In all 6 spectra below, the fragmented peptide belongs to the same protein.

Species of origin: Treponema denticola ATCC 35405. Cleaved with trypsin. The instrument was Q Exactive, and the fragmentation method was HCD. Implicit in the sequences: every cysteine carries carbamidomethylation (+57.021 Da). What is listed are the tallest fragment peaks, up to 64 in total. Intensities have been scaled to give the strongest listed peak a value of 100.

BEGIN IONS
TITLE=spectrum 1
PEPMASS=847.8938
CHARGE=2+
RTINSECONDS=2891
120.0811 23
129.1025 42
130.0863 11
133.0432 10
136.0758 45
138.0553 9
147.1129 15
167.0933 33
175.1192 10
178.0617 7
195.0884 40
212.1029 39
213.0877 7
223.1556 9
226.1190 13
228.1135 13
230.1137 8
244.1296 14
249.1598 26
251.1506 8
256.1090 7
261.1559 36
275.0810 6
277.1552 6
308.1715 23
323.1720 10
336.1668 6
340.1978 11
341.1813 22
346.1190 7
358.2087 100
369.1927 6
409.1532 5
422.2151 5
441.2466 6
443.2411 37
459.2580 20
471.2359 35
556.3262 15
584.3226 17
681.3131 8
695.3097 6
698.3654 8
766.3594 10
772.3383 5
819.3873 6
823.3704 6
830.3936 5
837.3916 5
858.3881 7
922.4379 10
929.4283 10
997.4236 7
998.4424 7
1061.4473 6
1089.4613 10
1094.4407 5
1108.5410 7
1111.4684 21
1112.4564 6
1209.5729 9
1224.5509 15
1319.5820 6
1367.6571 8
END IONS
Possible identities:
1. YLGHINCACFTPNK | 99%
Assigned peaks:
120.0811 immonium F
129.1025 y1-H2O
130.0863 y1-NH3
133.0432 immonium C(cam)
136.0758 immonium Y
147.1129 y1
167.0933 int GH-CO
195.0884 int GH
212.1029 int PN
223.1556 int HI-CO
244.1296 y2-NH3
249.1598 a2
251.1506 int HI
261.1559 y2
275.0810 int NC
277.1552 b2
308.1715 int LGH
340.1978 y3-H2O
341.1813 y3-NH3
346.1190 int NCA
358.2087 y3
409.1532 int CFT
422.2151 int GHIN
441.2466 y4-H2O
443.2411 a4
459.2580 y4
471.2359 b4
556.3262 a5
584.3226 b5
681.3131 y11++
698.3654 b6
766.3594 y6
819.3873 y7-H2O
830.3936 a7
837.3916 y7
858.3881 b7
929.4283 b8
997.4236 y8
1089.4613 b9
1094.4407 y9-NH3
1111.4684 y9
1224.5509 y10

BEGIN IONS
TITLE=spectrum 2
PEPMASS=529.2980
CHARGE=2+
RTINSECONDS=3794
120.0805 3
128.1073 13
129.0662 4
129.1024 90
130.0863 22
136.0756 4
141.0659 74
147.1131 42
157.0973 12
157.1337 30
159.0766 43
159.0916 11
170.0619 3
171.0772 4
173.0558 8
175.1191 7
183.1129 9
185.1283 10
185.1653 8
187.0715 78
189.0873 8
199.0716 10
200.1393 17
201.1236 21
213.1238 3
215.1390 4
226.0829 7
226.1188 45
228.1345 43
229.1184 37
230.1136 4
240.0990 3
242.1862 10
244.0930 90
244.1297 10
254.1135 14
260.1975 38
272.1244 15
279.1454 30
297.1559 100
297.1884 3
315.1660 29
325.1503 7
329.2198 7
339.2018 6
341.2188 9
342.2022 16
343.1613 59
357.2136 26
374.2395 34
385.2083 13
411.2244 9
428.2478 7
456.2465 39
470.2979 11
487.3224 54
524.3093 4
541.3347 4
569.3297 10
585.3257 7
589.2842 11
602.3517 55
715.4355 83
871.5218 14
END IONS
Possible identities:
1. ADGVIDLNLK | 99%
Assigned peaks:
129.1024 y1-H2O
130.0863 y1-NH3
147.1131 y1
157.0973 int GV
159.0766 a2
173.0558 int DG
187.0715 b2
200.1393 int LN-CO
201.1236 int ID-CO
226.0829 b3-H2O
228.1345 int LN
229.1184 int ID
242.1862 y2-H2O
244.0930 b3
260.1975 y2
272.1244 int DGV
315.1660 a4
325.1503 b4-H2O
341.2188 int LNL
342.2022 int IDL
343.1613 b4
357.2136 y3-NH3
374.2395 y3
385.2083 int DGVI
428.2478 a5
456.2465 b5
470.2979 y4-NH3
487.3224 y4
585.3257 y5-NH3
602.3517 y5
715.4355 y6
871.5218 y8

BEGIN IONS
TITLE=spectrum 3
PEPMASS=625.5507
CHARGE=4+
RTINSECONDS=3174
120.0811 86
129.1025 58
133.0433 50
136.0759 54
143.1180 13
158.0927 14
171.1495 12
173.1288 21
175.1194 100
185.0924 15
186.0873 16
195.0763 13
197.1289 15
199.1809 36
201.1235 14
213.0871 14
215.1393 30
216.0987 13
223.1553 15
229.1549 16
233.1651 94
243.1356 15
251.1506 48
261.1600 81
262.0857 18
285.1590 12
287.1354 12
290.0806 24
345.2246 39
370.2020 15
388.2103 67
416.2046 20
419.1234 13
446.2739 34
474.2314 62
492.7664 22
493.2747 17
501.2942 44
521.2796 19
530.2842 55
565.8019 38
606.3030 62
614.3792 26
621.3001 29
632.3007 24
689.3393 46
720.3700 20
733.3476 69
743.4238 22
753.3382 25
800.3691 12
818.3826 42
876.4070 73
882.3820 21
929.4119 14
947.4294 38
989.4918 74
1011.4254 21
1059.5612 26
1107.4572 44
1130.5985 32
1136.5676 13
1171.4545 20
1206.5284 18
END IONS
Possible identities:
1. IHHIIETTGGAVVCEEM(ox)CTGIR | 99%
Assigned peaks:
133.0433 immonium C(cam)
158.0927 y1-NH3
175.1194 y1
186.0873 int GGA
216.0987 int TGG
223.1553 a2
251.1506 b2
287.1354 int TGGA
345.2246 y3
370.2020 b3-H2O
388.2103 b3
419.1234 int CEE
446.2739 y4
492.7664 b9-H2O++
493.2747 int HIIE
501.2942 b4
521.2796 b10-H2O++
530.2842 b10++
565.8019 b11++
606.3030 y5
614.3792 b5
621.3001 prec-NH3++++
689.3393 y6-CH4SO
743.4238 b6
753.3382 y6
818.3826 y7-CH4SO
882.3820 y7
947.4294 y8-CH4SO
1011.4254 y8
1059.5612 b10
1107.4572 y9-CH4SO
1130.5985 b11
1171.4545 y9
1206.5284 y10-CH4SO

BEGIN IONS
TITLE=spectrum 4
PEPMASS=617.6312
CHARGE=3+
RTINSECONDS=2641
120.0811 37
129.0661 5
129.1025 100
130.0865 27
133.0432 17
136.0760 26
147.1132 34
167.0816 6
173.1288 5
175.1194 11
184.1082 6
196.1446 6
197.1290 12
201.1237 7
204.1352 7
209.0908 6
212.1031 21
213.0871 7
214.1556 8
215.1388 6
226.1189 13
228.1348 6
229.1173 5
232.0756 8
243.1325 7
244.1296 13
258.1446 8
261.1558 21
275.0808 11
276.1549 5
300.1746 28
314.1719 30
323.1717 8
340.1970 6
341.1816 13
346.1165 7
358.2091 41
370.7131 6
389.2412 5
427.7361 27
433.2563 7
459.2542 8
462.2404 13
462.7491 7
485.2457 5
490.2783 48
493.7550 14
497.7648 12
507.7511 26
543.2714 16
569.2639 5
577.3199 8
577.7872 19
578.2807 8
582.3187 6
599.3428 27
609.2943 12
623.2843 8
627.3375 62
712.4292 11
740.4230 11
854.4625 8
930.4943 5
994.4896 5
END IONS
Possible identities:
1. RYLGHINCACFTPNK | 99%
Assigned peaks:
120.0811 immonium F
129.1025 y1-H2O
130.0865 y1-NH3
133.0432 immonium C(cam)
136.0760 immonium Y
147.1132 y1
184.1082 int PN-CO
212.1031 int PN
228.1348 int IN
232.0756 int CA
244.1296 y2-NH3
261.1558 y2
275.0808 int NC
314.1719 b5++
340.1970 y3-H2O
341.1816 y3-NH3
346.1165 int NCA
358.2091 y3
370.7131 b6++
427.7361 b7++
433.2563 b3
459.2542 y4
490.2783 b4
507.7511 b8++
543.2714 b9++
599.3428 a5
623.2843 b10++
627.3375 b5
712.4292 a6
740.4230 b6
854.4625 b7

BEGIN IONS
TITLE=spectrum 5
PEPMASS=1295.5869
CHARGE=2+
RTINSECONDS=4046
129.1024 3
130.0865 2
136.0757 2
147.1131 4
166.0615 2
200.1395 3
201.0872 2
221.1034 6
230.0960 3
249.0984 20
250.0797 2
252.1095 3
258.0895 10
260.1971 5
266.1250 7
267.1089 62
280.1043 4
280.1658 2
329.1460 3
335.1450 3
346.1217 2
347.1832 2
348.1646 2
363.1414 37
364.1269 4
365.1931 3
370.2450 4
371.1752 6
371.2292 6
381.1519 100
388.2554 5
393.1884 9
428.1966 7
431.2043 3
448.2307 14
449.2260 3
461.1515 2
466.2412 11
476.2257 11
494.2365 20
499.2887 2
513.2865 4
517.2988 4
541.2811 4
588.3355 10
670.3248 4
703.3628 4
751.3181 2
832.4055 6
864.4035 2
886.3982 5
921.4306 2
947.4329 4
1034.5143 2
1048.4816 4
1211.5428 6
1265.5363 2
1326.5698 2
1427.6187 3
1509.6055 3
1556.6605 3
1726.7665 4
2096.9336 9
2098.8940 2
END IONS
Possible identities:
1. EHNIPCLGIETDYTDEDAEQLK | 99%
Assigned peaks:
129.1024 y1-H2O
130.0865 y1-NH3
136.0757 immonium Y
147.1131 y1
201.0872 int AE
230.0960 int PC-CO
249.0984 b2-H2O
252.1095 int HN
258.0895 int PC
260.1971 y2
267.1089 b2
329.1460 int AEQ
346.1217 int ETD
363.1414 b3-H2O
364.1269 b3-NH3
365.1931 int HNI
370.2450 y3-H2O
371.1752 int IPC
371.2292 y3-NH3
381.1519 b3
388.2554 y3
428.1966 int PCLG
461.1515 int TDED
466.2412 a4
476.2257 b4-H2O
494.2365 b4
499.2887 y4-H2O
517.2988 y4
541.2811 int PCLGI
588.3355 y5
670.3248 int PCLGIE
703.3628 y6
751.3181 b6
832.4055 y7
864.4035 b7
921.4306 b8
947.4329 y8
1034.5143 b9
1048.4816 y9
1211.5428 y10
1326.5698 y11
1427.6187 y12
1556.6605 y13
1726.7665 y15
2096.9336 y18

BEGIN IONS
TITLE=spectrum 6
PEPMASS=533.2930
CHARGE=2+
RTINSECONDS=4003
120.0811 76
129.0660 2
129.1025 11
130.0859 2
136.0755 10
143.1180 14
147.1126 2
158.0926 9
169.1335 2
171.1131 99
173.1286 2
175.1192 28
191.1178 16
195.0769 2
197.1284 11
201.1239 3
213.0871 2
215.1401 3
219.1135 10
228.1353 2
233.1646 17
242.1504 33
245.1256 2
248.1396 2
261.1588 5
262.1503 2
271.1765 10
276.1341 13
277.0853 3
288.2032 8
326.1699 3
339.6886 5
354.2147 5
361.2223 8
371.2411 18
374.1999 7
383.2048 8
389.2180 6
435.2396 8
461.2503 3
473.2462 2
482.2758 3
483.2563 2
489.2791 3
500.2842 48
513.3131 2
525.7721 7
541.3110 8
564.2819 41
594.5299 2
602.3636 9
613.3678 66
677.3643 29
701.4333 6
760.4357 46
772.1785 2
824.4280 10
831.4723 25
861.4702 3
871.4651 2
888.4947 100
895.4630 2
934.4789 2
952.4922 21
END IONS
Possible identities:
1. IGAFIEM(ox)LR | 99%
Assigned peaks:
120.0811 immonium F
129.0660 int GA
143.1180 a2
158.0926 y1-NH3
171.1131 b2
175.1192 y1
191.1178 int AF-CO
219.1135 int AF
233.1646 int FI-CO
242.1504 b3
261.1588 int FI
271.1765 y2-NH3
276.1341 int GAF
277.0853 int EM(ox)
288.2032 y2
361.2223 a4
371.2411 y3-CH4SO
389.2180 b4
435.2396 y3
500.2842 y4-CH4SO
564.2819 y4
613.3678 y5-CH4SO
677.3643 y5
760.4357 y6-CH4SO
824.4280 y6
831.4723 y7-CH4SO
888.4947 y8-CH4SO
895.4630 y7
934.4789 y8-H2O
952.4922 y8

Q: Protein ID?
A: (R)-2-hydroxyglutaryl-CoA dehydratase, beta subunit, putative (TDE_0389, Q73QQ4).

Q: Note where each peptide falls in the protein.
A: IHHIIETTGGAVVCEEMCTGIR (280-301), RYLGHINCACFTPNK (324-338), YLGHINCACFTPNK (325-338), ADGVIDLNLK (353-362), EHNIPCLGIETDYTDEDAEQLK (380-401), IGAFIEMLR (404-412).

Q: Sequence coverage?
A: The protein has 412 residues and they cover 78 of them (19%).